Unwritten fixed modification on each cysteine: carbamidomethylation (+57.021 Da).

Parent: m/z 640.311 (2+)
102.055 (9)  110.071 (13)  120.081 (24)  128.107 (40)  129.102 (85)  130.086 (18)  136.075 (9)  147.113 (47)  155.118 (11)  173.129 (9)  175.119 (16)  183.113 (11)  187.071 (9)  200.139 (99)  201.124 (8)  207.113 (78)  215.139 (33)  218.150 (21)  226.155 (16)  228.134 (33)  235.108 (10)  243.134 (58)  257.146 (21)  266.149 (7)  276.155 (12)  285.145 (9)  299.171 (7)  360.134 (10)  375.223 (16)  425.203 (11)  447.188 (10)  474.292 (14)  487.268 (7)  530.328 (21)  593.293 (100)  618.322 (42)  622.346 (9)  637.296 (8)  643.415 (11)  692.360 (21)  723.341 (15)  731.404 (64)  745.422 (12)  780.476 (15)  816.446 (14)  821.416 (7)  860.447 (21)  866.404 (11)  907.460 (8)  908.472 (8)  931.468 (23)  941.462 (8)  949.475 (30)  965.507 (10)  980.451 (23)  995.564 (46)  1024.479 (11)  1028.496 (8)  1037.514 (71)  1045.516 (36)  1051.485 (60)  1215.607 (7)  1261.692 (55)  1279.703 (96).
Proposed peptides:
1. SFNDNDIVVEK (0.99)
Mods: none | Chemical formula: C55H86N14O21 | Theoretical neutral mass: 1278.6092 Da | Backbone bonds with an ion: 7 of 10 | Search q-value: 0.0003 | Neutral mass: 1278.607 Da | Residues whose order the peaks leave open: S1-F2, N5-I7
Interpreted peaks: 129.10 is y1-H2O+, 207.11 is a2+, 147.11 is y1+, 1045.52 is y9+, 120.08 is F immonium, 931.47 is y8+, 130.09 is y1-NH3+, 375.22 is y3+, 474.29 is y4+, 816.45 is y7+, 276.16 is y2+, 235.11 is b2+, 102.06 is E immonium, 1028.50 is y9-NH3+

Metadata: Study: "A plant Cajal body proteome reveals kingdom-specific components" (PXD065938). The sample is from Nicotiana benthamiana. The digest was prepared with trypsin. Fragment peaks have been charge-reduced to 1+ wherever their charge could be determined.